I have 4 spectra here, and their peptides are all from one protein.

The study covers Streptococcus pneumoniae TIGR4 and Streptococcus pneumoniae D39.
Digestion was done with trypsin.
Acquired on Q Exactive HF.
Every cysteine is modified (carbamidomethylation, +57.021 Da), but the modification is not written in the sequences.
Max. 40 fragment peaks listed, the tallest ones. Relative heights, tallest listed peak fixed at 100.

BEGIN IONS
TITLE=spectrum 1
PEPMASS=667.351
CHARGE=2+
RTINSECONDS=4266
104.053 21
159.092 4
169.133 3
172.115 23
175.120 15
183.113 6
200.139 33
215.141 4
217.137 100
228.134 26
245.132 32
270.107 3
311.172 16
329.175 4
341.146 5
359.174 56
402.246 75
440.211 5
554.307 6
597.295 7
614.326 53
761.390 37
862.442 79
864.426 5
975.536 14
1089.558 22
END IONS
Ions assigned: 104.053 -> immonium M, 175.120 -> y1, 200.139 -> internal IN-CO, 215.141 -> internal IT, 217.137 -> a2, 228.134 -> internal IN, 245.132 -> b2, 270.107 -> internal PDG, 341.146 -> internal PDGA, 359.174 -> b3, 402.246 -> y4, 440.211 -> internal PDGAV, 597.295 -> y6-NH3, 614.326 -> y6, 761.390 -> y7, 862.442 -> y8, 1089.558 -> y10
Peptide matches:
* MINITFPDGAVR	near certain

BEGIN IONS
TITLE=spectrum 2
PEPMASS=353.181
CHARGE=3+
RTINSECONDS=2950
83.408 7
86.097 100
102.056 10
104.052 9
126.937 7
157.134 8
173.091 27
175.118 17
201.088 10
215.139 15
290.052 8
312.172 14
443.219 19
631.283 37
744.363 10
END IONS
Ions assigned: 86.097 -> immonium L/I, 102.056 -> immonium E, 104.052 -> immonium M, 157.134 -> a2, 173.091 -> internal AE-CO, 175.118 -> y1, 201.088 -> internal AE, 312.172 -> y2, 443.219 -> y3, 631.283 -> y5, 744.363 -> y6
Peptide matches:
* IAEIGMMHR	near certain

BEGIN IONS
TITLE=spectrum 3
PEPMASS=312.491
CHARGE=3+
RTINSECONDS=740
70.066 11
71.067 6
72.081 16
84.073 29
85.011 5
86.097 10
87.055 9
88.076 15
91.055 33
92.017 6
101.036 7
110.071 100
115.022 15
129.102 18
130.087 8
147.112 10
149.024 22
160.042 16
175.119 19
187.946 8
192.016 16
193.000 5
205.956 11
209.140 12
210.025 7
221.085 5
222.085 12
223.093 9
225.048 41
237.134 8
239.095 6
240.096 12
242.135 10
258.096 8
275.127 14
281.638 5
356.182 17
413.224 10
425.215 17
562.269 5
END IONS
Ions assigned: 72.081 -> immonium V, 110.071 -> immonium H, 175.119 -> y1, 275.127 -> b2, 281.638 -> y4 2+, 356.182 -> b3-H2O, 425.215 -> y3, 562.269 -> y4
Peptide matches:
* HHVHSYR	near certain

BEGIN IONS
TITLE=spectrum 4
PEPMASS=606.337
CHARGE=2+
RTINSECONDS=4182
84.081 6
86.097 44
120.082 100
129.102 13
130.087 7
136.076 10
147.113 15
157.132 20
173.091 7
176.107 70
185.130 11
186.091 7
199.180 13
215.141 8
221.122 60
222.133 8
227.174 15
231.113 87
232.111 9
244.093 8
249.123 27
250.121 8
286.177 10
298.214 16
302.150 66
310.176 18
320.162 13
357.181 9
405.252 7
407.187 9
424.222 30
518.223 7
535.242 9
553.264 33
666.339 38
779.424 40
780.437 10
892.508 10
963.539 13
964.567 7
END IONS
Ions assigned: 84.081 -> immonium K-NH3, 86.097 -> immonium L/I, 120.082 -> immonium F, 129.102 -> y1-H2O, 130.087 -> y1-NH3, 136.076 -> immonium Y, 147.113 -> y1, 157.132 -> internal AI-CO, 173.091 -> internal TA, 185.130 -> internal AI, 199.180 -> internal IL-CO, 227.174 -> internal IL, 231.113 -> b2-H2O, 244.093 -> internal EN, 249.123 -> b2, 286.177 -> internal TAI, 298.214 -> internal AIL, 302.150 -> b3-H2O, 310.176 -> y2, 320.162 -> b3, 407.187 -> y3-NH3, 424.222 -> y3, 535.242 -> y4-H2O, 553.264 -> y4, 666.339 -> y5, 779.424 -> y6, 892.508 -> y7, 963.539 -> y8
Peptide matches:
* FTAILIENYK	near certain

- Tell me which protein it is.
  Threonine--tRNA ligase (thrS, Q04JD7, Streptococcus pneumoniae).

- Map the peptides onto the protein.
  MINITFPDGAVR (1-12), HHVHSYR (345-351), IAEIGMMHR (357-365), FTAILIENYK (527-536).

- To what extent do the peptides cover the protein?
  Covered: 38 of 647 residues = 6%.